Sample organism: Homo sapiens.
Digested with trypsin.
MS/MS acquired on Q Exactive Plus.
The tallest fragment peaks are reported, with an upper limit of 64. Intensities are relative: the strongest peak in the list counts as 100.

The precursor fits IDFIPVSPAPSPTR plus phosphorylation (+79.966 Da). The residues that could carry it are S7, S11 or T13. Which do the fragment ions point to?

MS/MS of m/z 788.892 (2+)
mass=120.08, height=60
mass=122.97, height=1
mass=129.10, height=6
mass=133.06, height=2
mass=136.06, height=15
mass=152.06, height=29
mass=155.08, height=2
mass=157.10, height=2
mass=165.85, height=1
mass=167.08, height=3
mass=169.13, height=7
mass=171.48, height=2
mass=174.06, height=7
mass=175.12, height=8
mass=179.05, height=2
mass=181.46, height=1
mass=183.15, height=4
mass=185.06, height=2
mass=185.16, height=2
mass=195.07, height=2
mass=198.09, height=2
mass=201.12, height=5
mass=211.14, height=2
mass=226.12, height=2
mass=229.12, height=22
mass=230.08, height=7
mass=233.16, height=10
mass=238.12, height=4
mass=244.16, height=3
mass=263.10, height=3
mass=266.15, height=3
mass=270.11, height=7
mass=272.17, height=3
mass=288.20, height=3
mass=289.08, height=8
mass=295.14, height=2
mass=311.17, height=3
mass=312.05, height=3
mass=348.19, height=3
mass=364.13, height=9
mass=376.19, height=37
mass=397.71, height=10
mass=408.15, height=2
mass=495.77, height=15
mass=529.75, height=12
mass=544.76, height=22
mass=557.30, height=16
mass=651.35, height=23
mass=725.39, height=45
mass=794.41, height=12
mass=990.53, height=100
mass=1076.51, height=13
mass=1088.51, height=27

The answer is S7, corresponding to IDFIPVS(ph)PAPSPTR. Compatible with y5 at 557.30 and y7 at 725.39: S7. Not compatible: S11. The ion evidence from y5 at 557.30 and y7 at 725.39 matches a modified S7 and not a modification on T13.

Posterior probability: 99%
What each peak is: 175.12 (y1), 557.30 (y5), 725.39 (y7), 1088.51 (y10), 544.76 (y10 2+), 229.12 (b2), 376.19 (b3), 794.41 (y8-H3PO4), 397.71 (y8-H3PO4 2+), 990.53 (y10-H3PO4), 495.77 (y10-H3PO4 2+), 201.12 (a2), 348.19 (a3), 183.15 (internal IP-CO), 211.14 (internal IP), 263.10 (internal DF), 266.15 (internal PAP), 364.13 (internal PVS(ph)), 120.08 (imm. F)